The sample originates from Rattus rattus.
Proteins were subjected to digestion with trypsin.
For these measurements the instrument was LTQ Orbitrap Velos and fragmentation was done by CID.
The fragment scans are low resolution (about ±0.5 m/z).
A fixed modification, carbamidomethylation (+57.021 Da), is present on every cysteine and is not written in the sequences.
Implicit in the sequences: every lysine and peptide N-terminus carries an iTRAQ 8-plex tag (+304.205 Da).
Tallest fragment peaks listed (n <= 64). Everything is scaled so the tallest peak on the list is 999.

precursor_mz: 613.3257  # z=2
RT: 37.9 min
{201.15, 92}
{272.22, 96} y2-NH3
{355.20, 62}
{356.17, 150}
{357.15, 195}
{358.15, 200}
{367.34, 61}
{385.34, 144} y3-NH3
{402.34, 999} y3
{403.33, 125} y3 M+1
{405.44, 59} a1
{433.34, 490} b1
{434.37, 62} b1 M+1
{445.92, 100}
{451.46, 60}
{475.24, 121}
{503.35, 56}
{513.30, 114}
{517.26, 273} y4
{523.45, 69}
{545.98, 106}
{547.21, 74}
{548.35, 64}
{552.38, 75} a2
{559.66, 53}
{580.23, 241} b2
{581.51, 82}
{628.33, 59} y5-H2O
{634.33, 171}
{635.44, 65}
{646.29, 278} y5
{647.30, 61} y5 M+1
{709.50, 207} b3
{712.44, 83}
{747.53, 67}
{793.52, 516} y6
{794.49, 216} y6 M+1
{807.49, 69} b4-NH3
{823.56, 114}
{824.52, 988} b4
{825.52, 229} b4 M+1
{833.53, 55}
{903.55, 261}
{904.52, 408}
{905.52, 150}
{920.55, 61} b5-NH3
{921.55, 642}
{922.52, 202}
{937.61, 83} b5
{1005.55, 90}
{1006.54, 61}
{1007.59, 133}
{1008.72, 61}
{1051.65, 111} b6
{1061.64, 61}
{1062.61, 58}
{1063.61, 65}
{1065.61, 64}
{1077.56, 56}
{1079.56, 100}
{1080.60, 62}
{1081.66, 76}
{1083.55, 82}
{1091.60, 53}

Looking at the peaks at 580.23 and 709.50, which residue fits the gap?
gap=129.27; residue=glutamate (E); residue mass=129.04

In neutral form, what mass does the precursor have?
1224.637 Da, obtained as 2 × (m/z − 1.00728).

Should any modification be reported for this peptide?
No, none.

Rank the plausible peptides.
1. QFEDLNR	99%

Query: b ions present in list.
b1, b2, b3, b4, b5 and b6.

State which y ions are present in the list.
y3, y4, y5 and y6.